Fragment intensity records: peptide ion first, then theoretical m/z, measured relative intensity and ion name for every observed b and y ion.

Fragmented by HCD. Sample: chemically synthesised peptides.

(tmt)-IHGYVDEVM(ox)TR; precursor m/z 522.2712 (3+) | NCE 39
[
175.119 19 <y1>
240.660 100 <b2^2>
269.171 79 <b3^2>
276.167 9 <y2>
343.254 57 <b1>
350.703 20 <b4^2>
400.237 3 <b5^2>
423.202 8 <y3>
457.750 16 <b6^2>
480.313 31 <b2>
537.335 92 <b3>
651.313 11 <y5>
700.398 21 <b4>
766.340 21 <y6>
799.466 2 <b5>
865.408 6 <y7>
914.493 2 <b6>
]

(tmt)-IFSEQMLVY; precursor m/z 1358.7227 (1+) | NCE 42
[
343.254 100 <b1>
490.323 64 <b2>
577.355 50 <b3>
706.397 80 <b4>
834.456 77 <b5>
965.496 11 <b6>
1078.580 1 <b7>
]

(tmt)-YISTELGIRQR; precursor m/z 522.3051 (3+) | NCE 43
[
175.119 83 <y1>
230.143 5 <y3^2>
286.685 3 <y4^2>
303.178 31 <y2>
315.196 10 <y5^2>
371.738 79 <y6^2>
393.234 100 <b1>
436.259 6 <y7^2>
459.279 3 <y3>
486.783 7 <y8^2>
506.318 62 <b2>
530.299 16 <y9^2>
572.363 2 <y4>
586.841 25 <y10^2>
593.350 54 <b3>
629.384 14 <y5>
631.869 7 <b9^2>
694.397 36 <b4>
695.898 10 <b10^2>
742.468 7 <y6>
823.440 43 <b5>
871.511 5 <y7>
936.524 2 <b6>
972.559 3 <y8>
993.545 6 <b7>
1059.591 6 <y9>
]

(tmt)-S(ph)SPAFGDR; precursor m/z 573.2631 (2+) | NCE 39
[
175.119 100 <y1>
290.146 2 <y2>
331.666 4 <y6^2>
347.167 7 <y3>
397.169 15 <b1>
484.201 5 <b2>
494.236 8 <y4>
565.273 5 <y5>
652.290 13 <b4>
662.326 28 <y6>
749.358 18 <y7>
799.359 4 <b5>
856.380 3 <b6>
971.407 4 <b7>
]

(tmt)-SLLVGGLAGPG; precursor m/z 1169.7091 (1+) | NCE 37
[
173.092 7 <y2>
230.114 6 <y3>
317.202 36 <b1>
430.286 75 <b2>
543.370 100 <b3>
642.439 42 <b4>
699.460 26 <b5>
756.482 57 <b6>
869.566 28 <b7>
940.603 11 <b8>
997.624 6 <b9>
]

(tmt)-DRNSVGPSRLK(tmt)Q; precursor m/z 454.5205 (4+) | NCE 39
[
147.076 11 <y1>
251.153 23 <b2^2>
308.174 12 <b3^2>
319.873 4 <y6^3>
345.197 19 <b1>
351.690 16 <b4^2>
400.221 18 <b9^3>
401.224 5 <b5^2>
429.735 49 <b6^2>
437.916 2 <b10^3>
478.262 4 <b7^2>
479.306 19 <y6^2>
490.962 16 <y11^3>
501.298 4 <b2>
504.334 25 <y2>
507.816 100 <y7^2>
521.778 14 <b8^2>
557.351 18 <y8^2>
600.867 12 <y9^2>
617.418 12 <y3>
656.370 7 <b10^2>
657.888 12 <y10^2>
]

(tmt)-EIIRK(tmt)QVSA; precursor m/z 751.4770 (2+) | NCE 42
[
177.087 4 <y2>
359.213 100 <b1>
472.297 72 <b2>
515.832 5 <y7^2>
549.874 18 <b5^2>
572.374 40 <y8^2>
585.381 44 <b3>
613.903 50 <b6^2>
663.437 21 <b7^2>
706.953 20 <b8^2>
741.482 39 <b4>
761.472 36 <y5>
917.573 14 <y6>
1030.657 12 <y7>
1143.741 26 <y8>
1226.798 4 <b6>
]

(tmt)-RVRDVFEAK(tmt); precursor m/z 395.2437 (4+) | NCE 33
[
193.639 2 <b1^2>
214.485 2 <b3^3>
224.160 4 <y2^2>
252.827 100 <b4^3>
285.850 15 <b5^3>
321.224 4 <b3^2>
334.873 16 <b6^3>
376.276 91 <y1>
377.887 46 <b7^3>
378.738 24 <b4^2>
401.566 12 <b8^3>
428.272 11 <b5^2>
447.313 78 <y2>
501.806 17 <b6^2>
566.327 22 <b7^2>
576.355 19 <y3>
596.848 2 <y8^2>
601.846 3 <b8^2>
723.424 3 <y4>
822.492 6 <y5>
]

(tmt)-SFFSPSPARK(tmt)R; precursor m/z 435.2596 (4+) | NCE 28
[
175.119 3 <y1>
286.194 5 <y5^3>
317.202 4 <b1>
347.556 30 <y7^3>
376.566 10 <y8^3>
380.261 1 <y4^2>
428.788 44 <y5^2>
464.271 48 <b2>
472.304 24 <y6^2>
520.830 100 <y7^2>
521.973 3 <b10^3>
564.346 26 <y8^2>
611.339 44 <b3>
637.880 2 <y9^2>
698.371 29 <b4>
882.456 1 <b6>
]

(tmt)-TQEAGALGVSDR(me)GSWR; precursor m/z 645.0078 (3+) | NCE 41
[
175.119 72 <y1>
331.218 29 <b1>
338.188 100 <y5^2>
361.198 10 <y2>
395.701 19 <y6^2>
439.217 5 <y7^2>
448.230 5 <y3>
459.276 29 <b2>
488.752 3 <y8^2>
505.252 38 <y4>
517.262 9 <y9^2>
573.804 7 <y10^2>
588.319 54 <b3>
609.323 5 <y11^2>
637.834 9 <y12^2>
659.356 22 <b4>
673.352 28 <y13^2>
675.369 14 <y5>
714.886 3 <b12^2>
716.378 76 <b5>
737.873 10 <y14^2>
743.397 3 <b13^2>
786.913 4 <b14^2>
787.415 85 <b6>
801.903 12 <y15^2>
877.427 5 <y7>
879.952 13 <b15^2>
900.499 14 <b7>
957.520 28 <b8>
1056.589 3 <b9>
1143.621 2 <b10>
1258.648 9 <b11>
1274.660 2 <y12>
]